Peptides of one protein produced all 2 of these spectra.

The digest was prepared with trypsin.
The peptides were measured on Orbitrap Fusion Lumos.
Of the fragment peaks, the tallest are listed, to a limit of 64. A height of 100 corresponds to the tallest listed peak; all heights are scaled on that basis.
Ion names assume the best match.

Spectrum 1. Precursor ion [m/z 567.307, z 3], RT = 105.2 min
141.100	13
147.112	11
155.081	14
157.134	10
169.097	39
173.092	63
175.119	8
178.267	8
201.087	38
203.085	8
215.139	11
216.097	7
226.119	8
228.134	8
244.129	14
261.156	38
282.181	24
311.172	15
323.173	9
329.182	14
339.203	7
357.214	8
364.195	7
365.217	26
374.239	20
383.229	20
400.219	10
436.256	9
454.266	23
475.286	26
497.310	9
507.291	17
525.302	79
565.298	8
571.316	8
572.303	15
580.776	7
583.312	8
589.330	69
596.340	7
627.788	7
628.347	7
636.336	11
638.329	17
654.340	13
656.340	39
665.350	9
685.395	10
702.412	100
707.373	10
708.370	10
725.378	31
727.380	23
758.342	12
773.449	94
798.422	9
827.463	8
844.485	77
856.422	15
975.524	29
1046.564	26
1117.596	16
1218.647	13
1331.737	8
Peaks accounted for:
m/z 702.412: y6
m/z 773.449: y7
m/z 525.302: PALTAA internal
m/z 844.485: y8
m/z 589.330: y5
m/z 173.092: a2
m/z 169.097: PA internal
m/z 201.087: b2
m/z 261.156: y2
m/z 725.378: b8
m/z 975.524: y9
m/z 475.286: y4
m/z 1046.564: y10
m/z 282.181: PAL internal
m/z 454.266: PALTA internal
m/z 383.229: PALT internal
m/z 374.239: y3
m/z 1117.596: y11
m/z 311.172: LNT-H2O internal
m/z 856.422: b9
m/z 572.303: y5-NH3
m/z 244.129: y2-NH3
m/z 329.182: LNT internal
m/z 1218.647: y12
m/z 654.340: b7
m/z 147.112: y1
m/z 636.336: b7-H2O
m/z 215.139: LT internal
m/z 400.219: ALNT internal
m/z 707.373: b8-H2O
m/z 203.085: AM internal
m/z 228.134: LN internal
m/z 571.316: y5-H2O
m/z 827.463: y8-NH3
m/z 583.312: b6
m/z 1331.737: y13
m/z 565.298: b6-H2O
m/z 357.214: y3-NH3
m/z 216.097: NT internal
Proposed peptide: AEPALTAAMAALNTLNK
Probability: 99%

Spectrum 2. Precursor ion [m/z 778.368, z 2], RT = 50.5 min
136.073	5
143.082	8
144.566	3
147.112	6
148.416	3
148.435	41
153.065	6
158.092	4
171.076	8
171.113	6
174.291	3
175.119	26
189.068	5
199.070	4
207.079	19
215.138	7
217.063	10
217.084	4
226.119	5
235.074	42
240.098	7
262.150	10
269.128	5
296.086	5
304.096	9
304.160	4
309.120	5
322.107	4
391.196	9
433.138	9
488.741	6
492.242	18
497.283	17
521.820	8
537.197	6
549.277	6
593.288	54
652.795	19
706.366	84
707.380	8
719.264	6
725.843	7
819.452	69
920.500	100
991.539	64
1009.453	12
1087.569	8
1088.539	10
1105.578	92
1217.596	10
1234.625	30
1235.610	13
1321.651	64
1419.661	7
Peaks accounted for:
m/z 920.500: y8
m/z 1105.578: y10
m/z 706.366: y6
m/z 819.452: y7
m/z 991.539: y9
m/z 1321.651: y12
m/z 593.288: y5
m/z 235.074: b2
m/z 1234.625: y11
m/z 175.119: y1
m/z 207.079: a2
m/z 492.242: y4
m/z 1217.596: y11-NH3
m/z 217.063: b2-H2O
m/z 1088.539: y10-NH3
m/z 304.096: b3-H2O
m/z 391.196: y3
m/z 433.138: b4-H2O
m/z 171.076: b2-CH4SO
m/z 1087.569: y10-H2O
m/z 215.138: TI internal
m/z 719.264: b7-H2O
m/z 304.160: y2
m/z 322.107: b3
m/z 158.092: y1-NH3
Proposed peptide: M(+15.99)SSENATILTTSER
Probability: 99%

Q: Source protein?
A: Dynein heavy chain coiled coil stalk domain-containing protein (g.22161, A0A1B6F861, Cuerna arida).

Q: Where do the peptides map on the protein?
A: AEPALTAAMAALNTLNK (59-75), MSSENATILTTSER (354-367).

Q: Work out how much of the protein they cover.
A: 2% (31 of 1392 residues).